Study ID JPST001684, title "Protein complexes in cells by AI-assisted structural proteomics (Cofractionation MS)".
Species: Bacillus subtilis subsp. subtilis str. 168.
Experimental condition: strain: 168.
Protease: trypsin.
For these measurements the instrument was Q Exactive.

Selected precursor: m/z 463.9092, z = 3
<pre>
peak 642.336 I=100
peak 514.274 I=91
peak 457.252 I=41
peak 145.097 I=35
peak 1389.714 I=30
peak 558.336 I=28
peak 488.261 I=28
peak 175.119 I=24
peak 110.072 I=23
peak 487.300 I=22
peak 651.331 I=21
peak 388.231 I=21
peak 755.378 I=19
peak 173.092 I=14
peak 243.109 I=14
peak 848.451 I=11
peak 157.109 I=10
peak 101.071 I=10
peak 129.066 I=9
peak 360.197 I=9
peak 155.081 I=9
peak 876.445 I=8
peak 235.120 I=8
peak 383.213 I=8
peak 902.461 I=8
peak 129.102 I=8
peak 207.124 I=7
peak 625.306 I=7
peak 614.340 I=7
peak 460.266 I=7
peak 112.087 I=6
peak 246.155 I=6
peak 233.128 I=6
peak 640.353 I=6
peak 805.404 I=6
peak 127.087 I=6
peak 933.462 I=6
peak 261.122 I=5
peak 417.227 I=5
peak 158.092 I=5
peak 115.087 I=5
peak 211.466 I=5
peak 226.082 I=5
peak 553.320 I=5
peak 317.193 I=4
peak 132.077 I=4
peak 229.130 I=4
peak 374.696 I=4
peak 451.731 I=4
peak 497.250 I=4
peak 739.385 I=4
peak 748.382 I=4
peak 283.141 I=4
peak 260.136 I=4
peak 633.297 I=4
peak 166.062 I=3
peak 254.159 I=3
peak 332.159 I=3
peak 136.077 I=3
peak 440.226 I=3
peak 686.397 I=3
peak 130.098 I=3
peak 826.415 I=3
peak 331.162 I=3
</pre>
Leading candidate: RPYAPGPHGPGQR - very high, 99%
Mods: none | Error: -0.3 ppm | Matched intensity: 69% | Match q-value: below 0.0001 | From protein: Small ribosomal subunit protein uS4 (rpsD, P21466) | Location: 29-41 | Measured neutral mass: 1388.706 Da | Stretches of unproven order: R1-P2, G11-Q12
Ions assigned: 101.071 -> immonium Q, 110.072 -> immonium H, 112.087 -> immonium R-NH3, 127.087 -> int(PG-CO), 136.077 -> immonium Y, 155.081 -> int(PG), 157.109 -> y1-H2O, 158.092 -> y1-NH3, 175.119 -> y1, 207.124 -> int(PH-CO), 229.130 -> y4^2, 233.128 -> int(PY-CO), 235.120 -> int(PH), 254.159 -> b2, 261.122 -> int(PY), 283.141 -> int(PGQ), 332.159 -> int(PYA), 360.197 -> y3, 374.696 -> y7^2, 417.227 -> b3, 440.226 -> y4-NH3, 451.731 -> y9^2, 457.252 -> y4, 460.266 -> a4, 488.261 -> b4, 497.250 -> y5-NH3, 514.274 -> y5, 614.340 -> a6, 625.306 -> b6-NH3, 642.336 -> b6, 651.331 -> y6, 739.385 -> b7, 748.382 -> y7, 805.404 -> y8, 848.451 -> a8, 876.445 -> b8, 902.461 -> y9, 933.462 -> b9, 1389.714 -> parent